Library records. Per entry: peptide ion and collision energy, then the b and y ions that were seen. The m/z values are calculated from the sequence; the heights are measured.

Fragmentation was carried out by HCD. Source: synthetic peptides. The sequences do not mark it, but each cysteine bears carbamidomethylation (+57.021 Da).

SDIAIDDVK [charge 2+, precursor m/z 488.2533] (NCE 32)
147.113 14 y1
203.066 35 b2
246.181 45 y2
295.163 1 y5++
316.150 24 b3
330.682 1 y6++
361.208 16 y3
387.187 8 b4
476.235 27 y4
500.271 1 b5
589.319 49 y5
660.356 100 y6
773.440 24 y7
888.467 3 y8

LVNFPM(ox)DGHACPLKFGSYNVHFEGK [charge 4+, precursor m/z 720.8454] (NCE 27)
147.113 5 y1
204.134 8 y2
213.160 31 b2
327.203 25 b3
333.177 4 y3
474.271 3 b4
480.245 6 y4
617.304 5 y5
642.804 4 y11++
664.325 5 y17+++
683.332 5 y18+++
706.852 7 y12++
770.686 3 y20+++
803.037 100 y21+++
811.920 3 y14++
852.060 15 y22+++
890.074 33 y23+++
890.408 56 b8
891.935 5 y15++
923.097 6 y24+++
995.983 5 y17++
1024.494 4 y18++
1080.511 3 y9
1137.532 11 y10
1204.052 19 y21++
1284.601 10 y11

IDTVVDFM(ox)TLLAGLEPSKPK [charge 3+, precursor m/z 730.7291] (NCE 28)
229.118 40 b2
244.166 14 y2
330.166 26 b3
372.261 2 y3
428.250 2 y8++
429.234 9 b4
463.769 3 y9++
520.311 2 y10++
528.303 2 b5
556.345 21 y5
627.377 3 y12++
643.330 2 b6
685.388 7 y6
700.895 3 y13++
774.429 12 y14++
790.398 1 b7
798.472 3 y7
831.942 42 y15++
855.493 22 y8
881.476 100 y16++
926.531 23 y9
931.011 20 y17++
981.534 49 y18++
1038.481 3 b9
1039.048 34 y19++
1151.565 2 b10
1152.699 2 y11
1253.746 3 y12

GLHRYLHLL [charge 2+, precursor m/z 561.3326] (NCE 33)
132.102 16 y1
245.186 16 y2
308.172 4 b3
370.714 6 b6++
382.245 8 y3
439.243 100 b7++
464.273 7 b4
476.280 7 y7++
495.785 23 b8++
627.336 7 b5
740.420 53 b6
814.493 5 y6
877.479 37 b7
951.552 5 y7

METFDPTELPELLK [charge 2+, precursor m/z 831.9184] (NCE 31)
147.113 6 y1
260.197 6 y2
261.090 62 b2
362.138 34 b3
373.281 7 y3
471.779 1 y8++
502.324 2 y4
509.206 1 b4
520.305 18 y9++
577.819 1 y10++
599.376 75 y5
624.233 7 b5
712.460 21 y6
822.334 1 b7
841.503 10 y7
942.551 11 y8
951.376 1 b8
1039.603 100 y9
1064.460 2 b9
1154.630 27 y10
1290.556 1 b11
1301.699 11 y11
1402.746 10 y12
1531.789 1 y13

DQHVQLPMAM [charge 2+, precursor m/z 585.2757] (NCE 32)
150.058 94 y1
221.095 43 y2
381.152 28 b3
409.711 34 b7++
449.189 30 y4
480.220 35 b4
608.279 57 b5
721.363 100 b6
949.456 34 b8

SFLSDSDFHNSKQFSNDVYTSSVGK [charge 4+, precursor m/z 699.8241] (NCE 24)
147.113 2 y1
204.134 5 y2
235.108 50 b2
303.203 1 y3
348.192 9 b3
371.193 3 y7++
390.235 2 y4
435.224 2 b4
477.267 4 y5
578.314 9 y6
637.283 1 b6
652.950 2 b17+++
682.329 3 y18+++
716.341 2 y13++
741.378 23 y7
747.336 2 b13++
749.682 4 y20+++
780.389 1 y14++
788.024 9 y21+++
817.035 65 y22+++
840.446 5 y8
854.730 100 y23+++
880.926 3 y16++
903.752 1 y24+++
955.473 3 y9
978.922 6 b17++
1028.456 2 b18++
1069.516 2 y10
1124.019 1 y20++
1156.548 3 y11
1181.533 1 y21++
1303.616 1 y12

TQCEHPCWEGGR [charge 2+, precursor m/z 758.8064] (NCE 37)
175.119 8 y1
230.114 23 b2
289.162 15 y3
390.144 7 b3
418.204 8 y4
431.187 3 y7++
499.717 8 y8++
519.187 2 b4
604.284 6 y5
656.246 8 b5
764.314 11 y6
861.367 100 y7
998.426 20 y8
1127.469 8 y9
1287.499 14 y10

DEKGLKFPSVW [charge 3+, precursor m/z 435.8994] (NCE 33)
187.090 9 b3++
205.097 100 y1
245.077 15 b2
304.166 4 y2
373.172 4 b3
409.724 5 b7++
430.193 8 b4
458.250 4 b8++
501.766 7 b9++
543.277 15 b5
551.301 2 b10++
671.372 7 b6
818.441 11 b7
1002.525 3 b9

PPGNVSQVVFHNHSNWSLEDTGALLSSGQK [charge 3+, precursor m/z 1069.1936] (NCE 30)
332.193 43 y3
419.225 52 y4
465.246 22 b5
506.257 100 y5
619.341 48 y6
707.355 43 b13++
779.405 20 b8
807.892 43 b15++
860.484 24 y9
878.473 21 b9
900.932 24 b16++
961.531 21 y10
965.469 13 y18++
1025.542 43 b10
1065.511 25 b19++
1091.020 17 y20++
1162.600 17 b11
1205.601 52 y12
1318.685 17 y13
1405.717 24 y14